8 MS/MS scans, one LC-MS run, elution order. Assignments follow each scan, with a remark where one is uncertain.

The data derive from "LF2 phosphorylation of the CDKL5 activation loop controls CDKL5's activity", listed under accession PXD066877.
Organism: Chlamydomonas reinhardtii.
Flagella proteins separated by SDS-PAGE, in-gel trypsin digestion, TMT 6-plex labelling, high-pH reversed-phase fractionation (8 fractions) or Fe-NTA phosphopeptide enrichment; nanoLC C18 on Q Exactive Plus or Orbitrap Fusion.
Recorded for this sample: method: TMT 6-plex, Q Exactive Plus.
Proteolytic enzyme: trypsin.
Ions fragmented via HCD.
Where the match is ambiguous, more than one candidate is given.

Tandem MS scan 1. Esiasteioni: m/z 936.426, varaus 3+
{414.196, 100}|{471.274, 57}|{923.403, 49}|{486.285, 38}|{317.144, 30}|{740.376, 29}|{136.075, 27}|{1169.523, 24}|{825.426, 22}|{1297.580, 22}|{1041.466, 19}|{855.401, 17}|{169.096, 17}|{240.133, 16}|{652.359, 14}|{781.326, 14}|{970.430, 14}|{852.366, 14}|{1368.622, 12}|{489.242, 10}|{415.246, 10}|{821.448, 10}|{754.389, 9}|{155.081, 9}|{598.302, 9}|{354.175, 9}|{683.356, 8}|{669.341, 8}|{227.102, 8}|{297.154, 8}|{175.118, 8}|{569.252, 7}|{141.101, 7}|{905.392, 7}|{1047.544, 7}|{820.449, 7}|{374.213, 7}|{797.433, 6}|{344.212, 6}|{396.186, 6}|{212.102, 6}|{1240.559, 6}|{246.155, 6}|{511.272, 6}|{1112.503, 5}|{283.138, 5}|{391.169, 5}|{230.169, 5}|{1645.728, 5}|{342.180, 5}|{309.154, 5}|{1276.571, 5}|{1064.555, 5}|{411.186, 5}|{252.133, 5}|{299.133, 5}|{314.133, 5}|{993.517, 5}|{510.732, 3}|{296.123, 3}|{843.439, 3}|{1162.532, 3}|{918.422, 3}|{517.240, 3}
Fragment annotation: 136.075 -> Imm-Y; 141.101 -> int(AP-CO); 169.096 -> int(AP); 175.118 -> y1; 230.169 -> tag ion; 240.133 -> int(AAP); 246.155 -> y2; 297.154 -> int(PAAG); 354.175 -> int(PAAGG); 374.213 -> y3; 471.274 -> b3-H3PO4; 511.272 -> y4; 517.240 -> int(PAAGGY); 569.252 -> b3; 598.302 -> y5; 669.341 -> y6; 683.356 -> b5-H3PO4; 740.376 -> y7; 754.389 -> b6-H3PO4; 781.326 -> b5; 825.426 -> b7-H3PO4; 852.366 -> b6; 855.401 -> y8; 905.392 -> b7-H2O; 923.403 -> b7; 970.430 -> y9; 993.517 -> b9-H3PO4; 1041.466 -> y10; 1064.555 -> b10-H3PO4; 1112.503 -> y11; 1162.532 -> b10; 1169.523 -> y12; 1240.559 -> y13; 1276.571 -> b12; 1297.580 -> y14; 1368.622 -> y15; 1645.728 -> y18
Suggested sequence: (+229.16)-TGT(+79.97)PDAAPAAGGYAGAGAADDAASHQAR (75%); or (+229.16)-T(+79.97)GTPDAAPAAGGYAGAGAADDAASHQAR (25%)
Same sequence; the site is what is uncertain.

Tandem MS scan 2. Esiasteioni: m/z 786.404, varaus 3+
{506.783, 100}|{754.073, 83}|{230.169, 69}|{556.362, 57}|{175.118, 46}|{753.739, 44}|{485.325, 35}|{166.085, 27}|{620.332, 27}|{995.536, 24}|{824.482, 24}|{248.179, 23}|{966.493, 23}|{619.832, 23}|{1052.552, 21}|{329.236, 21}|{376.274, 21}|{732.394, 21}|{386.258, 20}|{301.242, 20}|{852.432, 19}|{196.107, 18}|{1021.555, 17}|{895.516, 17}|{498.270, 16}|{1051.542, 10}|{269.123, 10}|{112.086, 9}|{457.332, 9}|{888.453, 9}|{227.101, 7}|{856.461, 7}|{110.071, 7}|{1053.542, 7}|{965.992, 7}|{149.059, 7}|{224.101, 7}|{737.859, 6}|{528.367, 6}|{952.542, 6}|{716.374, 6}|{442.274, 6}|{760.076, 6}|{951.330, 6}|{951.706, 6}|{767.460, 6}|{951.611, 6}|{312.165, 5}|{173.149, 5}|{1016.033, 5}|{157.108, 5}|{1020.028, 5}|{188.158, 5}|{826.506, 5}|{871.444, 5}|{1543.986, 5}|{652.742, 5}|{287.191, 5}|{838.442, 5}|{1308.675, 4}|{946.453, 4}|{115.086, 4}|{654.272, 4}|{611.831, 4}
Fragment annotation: 112.086 -> Imm-R-NH3; 157.108 -> y1-H2O; 175.118 -> y1; 227.101 -> int(PE); 230.169 -> tag ion; 269.123 -> int(PGGG); 301.242 -> a1; 329.236 -> b1; 386.258 -> b2; 457.332 -> a3; 485.325 -> b3; 498.270 -> y9-NH3++; 506.783 -> y9++; 528.367 -> a4; 556.362 -> b4; 619.832 -> y11++; 620.332 -> y11++ M+1; 753.739 -> prec-H3PO4+++; 754.073 -> prec-H3PO4+++ M+1; 767.460 -> b7; 824.482 -> b8; 852.432 -> y18-H3PO4++; 895.516 -> b9; 952.542 -> b10; 965.992 -> y21-H3PO4++; 995.536 -> y9-NH3; 1021.555 -> b11-H3PO4
Suggested sequence: (+229.16)-VGVAPGGGAGS(+79.97)PEPGGTQQLRR (99%)

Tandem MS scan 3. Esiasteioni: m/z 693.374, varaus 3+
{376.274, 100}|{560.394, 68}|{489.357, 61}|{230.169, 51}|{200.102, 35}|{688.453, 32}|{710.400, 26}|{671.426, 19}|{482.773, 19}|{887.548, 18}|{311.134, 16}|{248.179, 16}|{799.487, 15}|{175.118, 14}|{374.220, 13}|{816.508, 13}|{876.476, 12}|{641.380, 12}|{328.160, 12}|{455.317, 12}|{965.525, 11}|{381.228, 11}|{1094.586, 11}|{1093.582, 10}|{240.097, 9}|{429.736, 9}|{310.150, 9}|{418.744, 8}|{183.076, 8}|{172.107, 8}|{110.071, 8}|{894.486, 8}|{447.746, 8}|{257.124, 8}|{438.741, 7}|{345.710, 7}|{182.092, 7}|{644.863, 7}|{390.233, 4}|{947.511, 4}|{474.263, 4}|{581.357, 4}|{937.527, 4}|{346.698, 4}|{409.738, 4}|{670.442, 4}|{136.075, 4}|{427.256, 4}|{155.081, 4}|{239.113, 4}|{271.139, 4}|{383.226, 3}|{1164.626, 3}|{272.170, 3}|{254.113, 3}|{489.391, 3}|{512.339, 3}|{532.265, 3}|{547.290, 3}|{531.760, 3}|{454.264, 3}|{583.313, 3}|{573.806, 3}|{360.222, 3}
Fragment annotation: 155.081 -> int(GP); 172.107 -> int(AQ-CO); 200.102 -> int(AQ); 230.169 -> tag ion; 257.124 -> int(QQ); 271.139 -> int(AQA); 328.160 -> int(QAQ); 376.274 -> y1; 447.746 -> b7-H3PO4++; 455.317 -> int(PK(+229.16)); 489.357 -> y2; 512.339 -> int(GPK(+229.16)); 547.290 -> b9-H3PO4++; 560.394 -> y3; 641.380 -> b4; 670.442 -> y4-H2O; 671.426 -> y4-NH3; 688.453 -> y4; 710.400 -> b5-H3PO4; 799.487 -> y5-NH3; 816.508 -> y5; 887.548 -> y6; 894.486 -> b7-H3PO4; 965.525 -> b8-H3PO4; 1093.582 -> b9-H3PO4; 1094.586 -> b9-H3PO4 M+1; 1164.626 -> b10-H3PO4
Suggested sequence: (+42.01)-SGPK(+229.16)S(+79.97)PSAQAQQAIK(+229.16) (95%)

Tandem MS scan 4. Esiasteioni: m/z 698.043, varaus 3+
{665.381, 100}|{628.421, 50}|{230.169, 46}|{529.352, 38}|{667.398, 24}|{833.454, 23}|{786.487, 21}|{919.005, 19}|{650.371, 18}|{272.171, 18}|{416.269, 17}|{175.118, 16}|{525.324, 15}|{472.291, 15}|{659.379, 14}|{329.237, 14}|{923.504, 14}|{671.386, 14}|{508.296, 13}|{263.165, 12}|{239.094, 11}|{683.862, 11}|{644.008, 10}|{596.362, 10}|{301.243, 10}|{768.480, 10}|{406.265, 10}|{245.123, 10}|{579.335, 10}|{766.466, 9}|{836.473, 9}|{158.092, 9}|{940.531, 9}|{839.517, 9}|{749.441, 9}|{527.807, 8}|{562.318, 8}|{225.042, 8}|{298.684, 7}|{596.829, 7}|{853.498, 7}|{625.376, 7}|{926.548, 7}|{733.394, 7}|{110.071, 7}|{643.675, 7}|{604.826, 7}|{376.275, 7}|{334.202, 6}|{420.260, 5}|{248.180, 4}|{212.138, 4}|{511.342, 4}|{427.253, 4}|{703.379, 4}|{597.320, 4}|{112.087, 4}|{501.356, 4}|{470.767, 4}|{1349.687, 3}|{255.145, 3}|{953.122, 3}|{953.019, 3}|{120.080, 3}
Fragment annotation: 112.087 -> Imm-R-NH3; 158.092 -> y1-NH3; 175.118 -> y1; 230.169 -> tag ion; 255.145 -> y2-NH3; 263.165 -> y4++; 272.171 -> y2; 298.684 -> y5++; 301.243 -> a1; 329.237 -> b1; 334.202 -> y6++; 416.269 -> b2; 427.253 -> y8++; 470.767 -> y9++; 501.356 -> a3; 508.296 -> y4-NH3; 511.342 -> b3-H2O; 525.324 -> y4; 529.352 -> b3; 579.335 -> y5-NH3; 596.362 -> y5; 604.826 -> y12-H3PO4++; 628.421 -> b4; 650.371 -> y6-NH3; 665.381 -> prec-H3PO4+++; 667.398 -> y6; 683.862 -> y14-H3PO4++; 733.394 -> y15-H3PO4++; 749.441 -> y7-NH3; 766.466 -> y7; 768.480 -> b6-H2O; 786.487 -> b6; 833.454 -> y17-H3PO4++; 836.473 -> y8-NH3; 839.517 -> b7-H2O; 853.498 -> y8; 923.504 -> y9-NH3; 926.548 -> b8-H3PO4; 940.531 -> y9
Suggested sequence: (+229.16)-VSLVASAS(+79.97)QSSVAAPRPR (95%)

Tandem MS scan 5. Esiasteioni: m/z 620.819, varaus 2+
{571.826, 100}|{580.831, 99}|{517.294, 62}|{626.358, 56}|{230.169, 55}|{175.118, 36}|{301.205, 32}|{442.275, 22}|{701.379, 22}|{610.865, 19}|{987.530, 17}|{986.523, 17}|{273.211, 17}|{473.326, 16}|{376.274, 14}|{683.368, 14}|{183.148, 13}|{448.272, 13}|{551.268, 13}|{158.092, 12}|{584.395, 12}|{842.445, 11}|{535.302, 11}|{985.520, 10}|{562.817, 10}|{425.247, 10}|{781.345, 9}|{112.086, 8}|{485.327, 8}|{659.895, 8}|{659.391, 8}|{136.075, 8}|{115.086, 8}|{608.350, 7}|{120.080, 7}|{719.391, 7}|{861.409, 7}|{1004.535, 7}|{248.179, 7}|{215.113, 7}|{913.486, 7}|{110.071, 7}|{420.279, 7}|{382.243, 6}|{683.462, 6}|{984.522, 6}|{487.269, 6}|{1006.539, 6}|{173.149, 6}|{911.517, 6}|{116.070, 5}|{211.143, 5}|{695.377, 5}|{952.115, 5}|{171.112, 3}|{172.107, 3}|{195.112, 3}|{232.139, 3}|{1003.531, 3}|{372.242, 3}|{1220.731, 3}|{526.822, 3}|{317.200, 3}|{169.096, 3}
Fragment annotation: 112.086 -> Imm-R-NH3; 120.080 -> Imm-F; 158.092 -> y1-NH3; 171.112 -> int(LG); 175.118 -> y1; 183.148 -> int(PL-CO); 211.143 -> int(PL); 215.113 -> y2-NH3; 230.169 -> tag ion; 232.139 -> y2; 273.211 -> a1; 301.205 -> b1; 420.279 -> a2; 425.247 -> y4-NH3; 442.275 -> y4; 448.272 -> b2; 517.294 -> b3-H3PO4; 571.826 -> prec-H3PO4++; 608.350 -> y6-H2O; 626.358 -> y6; 695.377 -> y7-H3PO4; 701.379 -> b5-H3PO4; 781.345 -> b5-H2O; 842.445 -> y8-H3PO4; 911.517 -> b7-H3PO4
Suggested sequence: (+229.16)-AFS(+79.97)PSPLGR (98%)

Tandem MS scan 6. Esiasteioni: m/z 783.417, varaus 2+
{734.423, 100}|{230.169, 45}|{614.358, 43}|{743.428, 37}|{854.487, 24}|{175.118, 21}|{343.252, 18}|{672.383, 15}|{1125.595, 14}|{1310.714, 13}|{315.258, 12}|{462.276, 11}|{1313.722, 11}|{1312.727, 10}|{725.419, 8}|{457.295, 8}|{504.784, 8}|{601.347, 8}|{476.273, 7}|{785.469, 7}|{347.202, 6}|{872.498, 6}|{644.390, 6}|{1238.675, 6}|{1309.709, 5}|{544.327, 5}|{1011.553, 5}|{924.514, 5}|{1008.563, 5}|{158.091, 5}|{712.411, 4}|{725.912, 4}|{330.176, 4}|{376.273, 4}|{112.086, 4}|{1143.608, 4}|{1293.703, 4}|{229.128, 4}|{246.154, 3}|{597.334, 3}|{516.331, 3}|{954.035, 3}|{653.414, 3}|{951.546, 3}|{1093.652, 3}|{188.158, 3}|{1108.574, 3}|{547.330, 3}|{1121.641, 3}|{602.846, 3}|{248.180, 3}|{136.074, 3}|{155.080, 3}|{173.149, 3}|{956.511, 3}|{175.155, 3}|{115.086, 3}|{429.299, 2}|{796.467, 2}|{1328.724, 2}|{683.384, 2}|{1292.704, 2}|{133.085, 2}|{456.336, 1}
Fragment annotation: 112.086 -> Imm-R-NH3; 155.080 -> int(PG); 158.091 -> y1-NH3; 175.118 -> y1; 229.128 -> y2-NH3; 230.169 -> tag ion; 246.154 -> y2; 315.258 -> a1; 330.176 -> y3-NH3; 343.252 -> b1; 347.202 -> y3; 429.299 -> a2; 457.295 -> b2; 516.331 -> a3; 544.327 -> b3; 597.334 -> y6-NH3; 601.347 -> b4; 614.358 -> y6; 644.390 -> a5; 672.383 -> b5; 683.384 -> y7-H3PO4; 734.423 -> prec-H3PO4++; 785.469 -> b6; 796.467 -> y8-H3PO4; 854.487 -> b7-H3PO4; 924.514 -> y10-H3PO4; 951.546 -> b8-H3PO4; 1008.563 -> b9-H3PO4; 1011.553 -> y11-H3PO4; 1121.641 -> b10-H3PO4; 1125.595 -> y12-H3PO4
Suggested sequence: (+229.16)-LNSGALS(+79.97)PGITAR (99%)

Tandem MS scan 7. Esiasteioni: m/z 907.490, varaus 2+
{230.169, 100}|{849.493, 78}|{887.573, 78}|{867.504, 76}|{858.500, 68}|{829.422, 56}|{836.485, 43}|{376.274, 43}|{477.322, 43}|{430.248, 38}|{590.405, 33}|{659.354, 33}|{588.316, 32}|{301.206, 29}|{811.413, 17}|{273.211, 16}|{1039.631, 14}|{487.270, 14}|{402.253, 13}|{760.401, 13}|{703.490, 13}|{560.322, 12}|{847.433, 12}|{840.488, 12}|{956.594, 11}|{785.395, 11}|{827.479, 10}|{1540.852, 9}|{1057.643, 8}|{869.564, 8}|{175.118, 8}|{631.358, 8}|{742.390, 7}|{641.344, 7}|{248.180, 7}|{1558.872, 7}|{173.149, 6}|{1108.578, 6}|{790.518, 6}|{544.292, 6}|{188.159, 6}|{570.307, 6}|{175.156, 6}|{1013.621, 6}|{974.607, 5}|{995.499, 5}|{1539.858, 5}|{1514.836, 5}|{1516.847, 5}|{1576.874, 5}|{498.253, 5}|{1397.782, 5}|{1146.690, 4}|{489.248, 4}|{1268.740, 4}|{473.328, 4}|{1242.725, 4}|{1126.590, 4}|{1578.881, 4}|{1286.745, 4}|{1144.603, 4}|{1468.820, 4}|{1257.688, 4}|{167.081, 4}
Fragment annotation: 230.169 -> tag ion; 273.211 -> a1; 301.206 -> b1; 376.274 -> y1; 402.253 -> a2; 430.248 -> b2; 477.322 -> y2; 487.270 -> b3; 560.322 -> a4; 570.307 -> b4-H2O; 588.316 -> b4; 590.405 -> y3; 631.358 -> a5; 641.344 -> b5-H2O; 659.354 -> b5; 703.490 -> y4; 742.390 -> b6-H2O; 760.401 -> b6; 790.518 -> y5; 829.422 -> b7-H3PO4; 858.500 -> prec-H3PO4++; 869.564 -> y6-H2O; 887.573 -> y6; 956.594 -> y7-H3PO4; 1057.643 -> y8-H3PO4; 1126.590 -> b10-H3PO4; 1286.745 -> y11-H3PO4
Suggested sequence: (+229.16)-AEGTATS(+79.97)PSLLTK(+229.16) (95%)

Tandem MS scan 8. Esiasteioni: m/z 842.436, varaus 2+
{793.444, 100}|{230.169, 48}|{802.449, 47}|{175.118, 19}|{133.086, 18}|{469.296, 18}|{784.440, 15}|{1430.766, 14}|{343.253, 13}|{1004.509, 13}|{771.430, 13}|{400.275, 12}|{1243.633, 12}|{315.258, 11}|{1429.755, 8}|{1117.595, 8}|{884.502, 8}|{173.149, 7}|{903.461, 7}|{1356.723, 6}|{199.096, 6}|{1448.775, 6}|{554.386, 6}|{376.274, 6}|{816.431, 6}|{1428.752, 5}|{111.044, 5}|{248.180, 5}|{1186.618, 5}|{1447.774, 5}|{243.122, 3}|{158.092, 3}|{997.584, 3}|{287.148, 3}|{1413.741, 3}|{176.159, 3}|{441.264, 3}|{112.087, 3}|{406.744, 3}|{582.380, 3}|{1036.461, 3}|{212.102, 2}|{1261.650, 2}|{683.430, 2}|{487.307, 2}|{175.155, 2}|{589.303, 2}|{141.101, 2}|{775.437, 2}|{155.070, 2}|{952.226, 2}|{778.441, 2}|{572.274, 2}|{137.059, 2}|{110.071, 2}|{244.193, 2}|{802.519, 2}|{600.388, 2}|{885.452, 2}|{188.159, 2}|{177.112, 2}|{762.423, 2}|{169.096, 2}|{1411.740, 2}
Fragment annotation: 112.087 -> Imm-R-NH3; 158.092 -> y1-NH3; 175.118 -> y1; 230.169 -> tag ion; 315.258 -> a1; 343.253 -> b1; 400.275 -> b2; 469.296 -> b3-H3PO4; 572.274 -> y6-NH3; 582.380 -> b4-H3PO4; 589.303 -> y6; 683.430 -> b5-H3PO4; 793.444 -> prec-H3PO4++; 816.431 -> y9; 884.502 -> b8-H3PO4; 885.452 -> y10-H2O; 903.461 -> y10; 997.584 -> b9-H3PO4; 1004.509 -> y11; 1117.595 -> y12; 1186.618 -> y13-H3PO4; 1243.633 -> y14-H3PO4
Suggested sequence: (+229.16)-LGS(+79.97)ITSGGLGQGTAR (98%)